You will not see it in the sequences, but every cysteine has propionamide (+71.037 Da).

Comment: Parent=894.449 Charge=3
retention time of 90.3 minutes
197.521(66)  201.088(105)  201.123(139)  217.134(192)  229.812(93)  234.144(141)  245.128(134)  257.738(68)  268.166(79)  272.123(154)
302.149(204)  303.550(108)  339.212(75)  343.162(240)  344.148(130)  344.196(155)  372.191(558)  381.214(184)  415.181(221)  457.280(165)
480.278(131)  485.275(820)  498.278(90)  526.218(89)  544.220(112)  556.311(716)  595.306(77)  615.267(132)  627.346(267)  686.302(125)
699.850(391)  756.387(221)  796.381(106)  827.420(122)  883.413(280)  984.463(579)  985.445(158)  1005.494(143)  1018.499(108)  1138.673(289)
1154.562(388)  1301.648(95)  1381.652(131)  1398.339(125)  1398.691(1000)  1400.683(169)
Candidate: [Gln->pyro-Glu]-QFLLAAEAIDDIPFGITSNSDVFSK, 99%
Modifications: cyclisation to pyroglutamate on the N-terminus
Chemical formula: C123H185N27O40
Monoisotopic mass: 2680.3272 Da
Share of listed intensity explained: 77%
Cleavages seen: 16 of 24
Protein match: Protein disulfide-isomerase (P4HB, F6Q9Q9)
Protein positions: 228-252
Protein's organism: Bos taurus
Neutral mass: 2680.325 Da
Fragment matches:
y(2)	234.144
y(3)	381.214
y(4)	480.278
y(5)	595.306
y(7)	796.381
y(8)	883.413
y(9)	984.463
y(11)	1154.562
y(12)	1301.648
y(13)	1398.691
y(13) 2+	699.850
b(3)	372.191
b(4)	485.275
b(5)	556.311
b(6)	627.346
b(7)	756.387
b(8)	827.420
y(13)-NH3	1381.652
a(3)	344.196
a(4)	457.280
AE internal	201.088
PF-CO internal	217.134
PF internal	245.128
AAE internal	272.123
PFG internal	302.149
AAEA internal	343.162
AIDD internal	415.181

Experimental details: Sample species: Bos taurus. Sample conditions: strain: German Holstein; material: kidney cortex and medulla; medium: total mixed ration, 15% crude protein. The digesting enzyme was trypsin. MS/MS acquired on Q Exactive HF.